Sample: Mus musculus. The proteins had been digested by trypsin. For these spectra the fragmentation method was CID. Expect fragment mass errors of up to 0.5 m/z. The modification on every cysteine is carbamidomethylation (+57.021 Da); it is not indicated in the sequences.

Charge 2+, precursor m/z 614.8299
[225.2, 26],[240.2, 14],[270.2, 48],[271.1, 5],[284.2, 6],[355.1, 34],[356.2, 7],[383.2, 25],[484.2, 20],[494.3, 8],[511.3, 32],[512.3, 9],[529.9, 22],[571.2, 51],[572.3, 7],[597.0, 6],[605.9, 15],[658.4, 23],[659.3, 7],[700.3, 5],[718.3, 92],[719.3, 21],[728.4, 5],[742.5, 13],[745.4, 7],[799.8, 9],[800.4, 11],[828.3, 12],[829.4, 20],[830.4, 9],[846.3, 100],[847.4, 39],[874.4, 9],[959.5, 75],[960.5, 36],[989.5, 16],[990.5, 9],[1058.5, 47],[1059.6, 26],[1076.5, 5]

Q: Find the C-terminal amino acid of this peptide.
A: Lysine (K)

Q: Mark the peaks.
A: y2 (240.2), b3 (270.2), y3 (355.1), y3 13C (356.2), b4 (383.2), y4 (484.2), b5-NH3 (494.3), b5 (511.3), b5 13C (512.3), y9++ (529.9), y5 (571.2), y5 13C (572.3), precursor-H2O++ (605.9), b6 (658.4), b6 13C (659.3), y6-H2O (700.3), y6 (718.3), y6 13C (719.3), b7-NH3 (728.4), b7 (745.4), y7-H2O (828.3), y7-NH3 (829.4), y7-NH3 13C (830.4), y7 (846.3), y7 13C (847.4), b8 (874.4), y8 (959.5), y8 13C (960.5), b9 (989.5), b9 13C (990.5), y9 (1058.5), y9 13C (1059.6), b10 (1076.5)

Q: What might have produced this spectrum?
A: VAVIQFSEDSK(+6)
Match confidence: near certain
Competing matches: none

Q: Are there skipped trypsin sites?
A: No missed cleavages.

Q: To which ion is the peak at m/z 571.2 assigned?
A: The signal at m/z 571.2 corresponds to y5, namely the last 5 residues (SEDSK), charge 1+.